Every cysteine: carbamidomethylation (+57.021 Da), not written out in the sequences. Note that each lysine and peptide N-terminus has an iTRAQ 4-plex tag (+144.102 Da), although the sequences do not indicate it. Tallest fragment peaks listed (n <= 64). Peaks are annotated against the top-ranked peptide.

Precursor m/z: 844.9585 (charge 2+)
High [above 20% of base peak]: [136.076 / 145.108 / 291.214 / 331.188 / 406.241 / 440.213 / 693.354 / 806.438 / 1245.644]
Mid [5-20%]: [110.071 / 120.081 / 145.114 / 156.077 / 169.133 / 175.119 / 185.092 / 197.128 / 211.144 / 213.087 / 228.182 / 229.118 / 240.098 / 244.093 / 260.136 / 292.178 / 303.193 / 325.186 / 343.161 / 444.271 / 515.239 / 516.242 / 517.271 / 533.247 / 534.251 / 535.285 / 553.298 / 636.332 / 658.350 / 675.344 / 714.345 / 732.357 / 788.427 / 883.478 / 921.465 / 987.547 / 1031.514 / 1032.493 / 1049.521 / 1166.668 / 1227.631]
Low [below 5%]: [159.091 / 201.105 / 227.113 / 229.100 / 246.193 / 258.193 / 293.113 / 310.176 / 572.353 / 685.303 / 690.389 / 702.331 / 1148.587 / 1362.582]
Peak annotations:
291.214 → y1 +K
406.241 → y2 +D
535.285 → y3 +E
636.332 → y4 +T
693.354 → y5 +G
806.438 → y6 +L
921.465 → y7 +D
1049.521 → y8 +Q
1148.587 → y9 +V
1245.644 → y10 +P
331.188 → b1 +W
444.271 → b2 +L
883.478 → b6
517.271 → y3-H2O
675.344 → y5-H2O
788.427 → y6-H2O
1031.514 → y8-H2O
1032.493 → y8-NH3
1227.631 → y10-H2O
303.193 → a1
169.133 → internal PV-CO
197.128 → internal PV
211.144 → internal LP
229.118 → internal DL
244.093 → internal QD
325.186 → internal PVQ
343.161 → internal VQD
440.213 → internal PVQD
553.298 → internal PVQDL
159.091 → immonium W
145.108 → intact tag
Likeliest peptide: WLPVQDLGTEDK
Match confidence: very strong, 99%
Other contenders: none in contention
Mods: only the fixed ones; Intensity explained: 72%; Cleavages seen: 11 of 11; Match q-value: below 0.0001; Source protein: Signal peptidase complex subunit 1 (Spcs1, Q9D958); Residues: 136-147; Organism: Mus musculus; Neutral mass: 1687.902 Da; Residues whose order the peaks leave open: none

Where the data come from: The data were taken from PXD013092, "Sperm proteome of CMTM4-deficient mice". Species of origin: Mus musculus. The peptides result from digestion with trypsin. Data were collected on Q Exactive.